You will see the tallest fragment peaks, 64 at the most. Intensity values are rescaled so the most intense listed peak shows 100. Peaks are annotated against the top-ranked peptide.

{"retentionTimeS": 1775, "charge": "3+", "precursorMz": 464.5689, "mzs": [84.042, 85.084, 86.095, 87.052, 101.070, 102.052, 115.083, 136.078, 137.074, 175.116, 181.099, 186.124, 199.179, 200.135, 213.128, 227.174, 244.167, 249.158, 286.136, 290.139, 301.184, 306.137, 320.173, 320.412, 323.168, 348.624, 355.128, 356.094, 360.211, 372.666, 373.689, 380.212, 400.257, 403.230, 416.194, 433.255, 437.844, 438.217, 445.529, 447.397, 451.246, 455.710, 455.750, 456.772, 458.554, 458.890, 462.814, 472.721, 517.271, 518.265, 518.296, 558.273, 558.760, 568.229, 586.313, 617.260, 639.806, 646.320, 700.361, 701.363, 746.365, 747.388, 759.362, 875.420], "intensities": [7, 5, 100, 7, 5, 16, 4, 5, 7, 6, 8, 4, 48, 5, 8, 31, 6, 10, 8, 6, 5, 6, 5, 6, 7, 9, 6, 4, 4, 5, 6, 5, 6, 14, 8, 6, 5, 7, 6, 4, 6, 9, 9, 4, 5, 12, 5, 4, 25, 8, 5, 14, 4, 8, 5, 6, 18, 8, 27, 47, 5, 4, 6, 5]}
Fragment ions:
- 175.12: y(1) +R
- 403.23: y(3) +LD
- 517.27: y(4) +N
- 646.32: y(5) +E
- 558.27: y(9)^2
- 639.81: y(10)^2 +Y
- 433.26: b(3) +LYR
- 323.17: b(5)^2 +PD
- 373.69: b(6)^2 +T
- 875.42: b(7) +E
- 438.22: b(7)^2
- 249.16: a(2)
- 458.89: precursor-NH3^3
- 86.10: immonium L/I
- 136.08: immonium Y
Putative peptide: LYRPDTENLDR (very high, 99%)
Mods: none
Molecular formula: C59H94N18O21
Theoretical neutral mass: 1390.6841 Da
Matched intensity: 36%
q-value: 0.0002
Protein: Putative carboxylesterase 2 (L484_003376, W9QXL6)
Residues: 61-71
Measured neutral mass: 1390.685 Da

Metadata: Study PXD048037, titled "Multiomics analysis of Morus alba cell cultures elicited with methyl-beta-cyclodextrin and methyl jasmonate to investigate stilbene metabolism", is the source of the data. Species: Morus alba. Sample details: material: suspension culture cells; extract: total protein, phenol extraction, tryptic digest; treatment: control (unelicited); time: 24 h. Peptides were generated by digestion with trypsin. Acquisition: CID on 6550 iFunnel Q-TOF LC/MS.